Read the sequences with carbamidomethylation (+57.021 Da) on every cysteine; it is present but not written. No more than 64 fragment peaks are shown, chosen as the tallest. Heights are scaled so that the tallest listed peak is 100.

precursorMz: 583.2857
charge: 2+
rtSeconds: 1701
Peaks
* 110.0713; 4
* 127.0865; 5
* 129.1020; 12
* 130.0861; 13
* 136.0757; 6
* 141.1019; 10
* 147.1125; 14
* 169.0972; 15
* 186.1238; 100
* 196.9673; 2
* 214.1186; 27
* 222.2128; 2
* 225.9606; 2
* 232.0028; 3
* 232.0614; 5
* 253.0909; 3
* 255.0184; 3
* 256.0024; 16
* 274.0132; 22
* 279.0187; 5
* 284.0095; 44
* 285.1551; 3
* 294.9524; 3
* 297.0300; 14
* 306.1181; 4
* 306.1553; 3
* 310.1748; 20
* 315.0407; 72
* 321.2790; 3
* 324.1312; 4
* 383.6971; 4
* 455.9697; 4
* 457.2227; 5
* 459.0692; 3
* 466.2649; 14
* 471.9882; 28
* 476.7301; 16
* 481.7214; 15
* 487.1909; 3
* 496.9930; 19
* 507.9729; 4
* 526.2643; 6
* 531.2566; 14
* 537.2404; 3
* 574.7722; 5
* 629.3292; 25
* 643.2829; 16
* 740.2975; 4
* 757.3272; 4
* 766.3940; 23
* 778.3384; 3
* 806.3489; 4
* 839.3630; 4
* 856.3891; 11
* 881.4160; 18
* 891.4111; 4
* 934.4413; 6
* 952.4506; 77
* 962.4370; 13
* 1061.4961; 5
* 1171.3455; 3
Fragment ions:
- y_1 +K, 147.11
- y_2 +Y, 310.17
- y_4 +GV, 466.26
- y_5 +Y, 629.33
- y_6 +H, 766.39
- y_6^2, 383.70
- y_7 +D, 881.42
- y_8 +A, 952.45
- y_8^2, 476.73
- y_9^2 +V, 526.26
- b_2 +NV, 214.12
- b_3 +A, 285.16
- b_5 +DH, 537.24
- b_7 +YG, 757.33
- b_8 +V, 856.39
- y_1-H2O, 129.10
- y_1-NH3, 130.09
- y_8-H2O, 934.44
- b_7-NH3, 740.30
- b_8-NH3, 839.36
- a_2, 186.12
- precursor-NH3^2, 574.77
- internal DH, 253.09
- internal ADH, 324.13
- internal ADHY, 487.19
- immonium H, 110.07
- immonium Y, 136.08
Interpretation: NVADHYGVYK [confident]
Chemical formula: C53H76N14O16
Calculated monoisotopic mass: 1164.5564 Da
Organism: Homo sapiens
Stretches of unproven order: none

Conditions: Sample organism: Homo sapiens. Protein digestion was performed with trypsin. Fragment ions were generated by HCD.